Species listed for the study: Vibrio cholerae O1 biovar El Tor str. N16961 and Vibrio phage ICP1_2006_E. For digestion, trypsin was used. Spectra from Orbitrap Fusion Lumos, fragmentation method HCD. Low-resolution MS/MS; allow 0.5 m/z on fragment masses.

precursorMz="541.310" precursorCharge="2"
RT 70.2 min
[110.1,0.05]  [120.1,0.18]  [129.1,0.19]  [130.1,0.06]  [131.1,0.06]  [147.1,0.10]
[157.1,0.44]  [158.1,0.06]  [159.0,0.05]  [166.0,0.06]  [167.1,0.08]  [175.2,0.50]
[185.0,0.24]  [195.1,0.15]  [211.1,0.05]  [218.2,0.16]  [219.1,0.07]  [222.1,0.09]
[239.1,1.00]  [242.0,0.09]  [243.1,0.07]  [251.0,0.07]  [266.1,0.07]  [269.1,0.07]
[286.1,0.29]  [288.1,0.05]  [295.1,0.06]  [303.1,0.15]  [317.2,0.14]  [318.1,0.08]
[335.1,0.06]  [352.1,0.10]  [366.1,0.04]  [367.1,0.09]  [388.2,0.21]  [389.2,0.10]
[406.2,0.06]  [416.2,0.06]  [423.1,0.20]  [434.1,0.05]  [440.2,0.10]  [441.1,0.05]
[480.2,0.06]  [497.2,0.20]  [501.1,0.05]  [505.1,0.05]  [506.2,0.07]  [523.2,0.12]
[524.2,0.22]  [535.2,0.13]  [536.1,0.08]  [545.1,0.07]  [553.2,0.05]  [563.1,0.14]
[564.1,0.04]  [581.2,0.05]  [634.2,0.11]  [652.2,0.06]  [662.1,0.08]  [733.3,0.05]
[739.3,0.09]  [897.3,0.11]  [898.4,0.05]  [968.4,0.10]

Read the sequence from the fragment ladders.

Precursor m/z 541.310 at 2+ works out to 1080.605 Da neutral mass.

From a start of water plus a proton (19.018), the y ions read from the C-terminal end:
y1 147.1: +128.1 = K/Q
y2 218.2: +71.1 = A
y3 317.2: +99.0 = V
y4 388.2: +71.0 = A
y5 535.2: +147.0 = F
y7 739.3: +204.1 = a gap that fits F + G, or G + M(+15.99) (order open)
y9 897.3: +158.0 = a gap that fits A + S, or G + T (order open)
y10 968.4: +71.1 = A
From the final y ion to the whole peptide (MH+): 113.2 = L/I

In the b series, reading runs from the N-terminus and begins at a proton (1.007):
b2 185.0: +184.0 = a gap that fits A + L/I, or P + S (order open)
b3 242.0: +57.0 = G

b 242.0 plus y 739.3 differs from the neutral mass plus two protons by 101.3 = T

Partial sequence: LAGT{204.1}FAVA(K/Q). Each L may be isoleucine.

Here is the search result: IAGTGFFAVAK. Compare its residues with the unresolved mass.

204.1: GF, 204.090 by calculation
Its calculated mass is 1080.597 Da, and the precursor gives 1080.605.

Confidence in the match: very strong, 99%
Peaks accounted for: 147.1 y1, 218.2 y2, 317.2 y3, 388.2 y4, 535.2 y5, 739.3 y7, 897.3 y9, 968.4 y10, 185.0 b2, 242.0 b3, 129.1 y1-H2O, 440.2 y9-H2O^2, 167.1 b2-H2O, 157.1 a2, 120.1 immonium F, 898.4 y9+i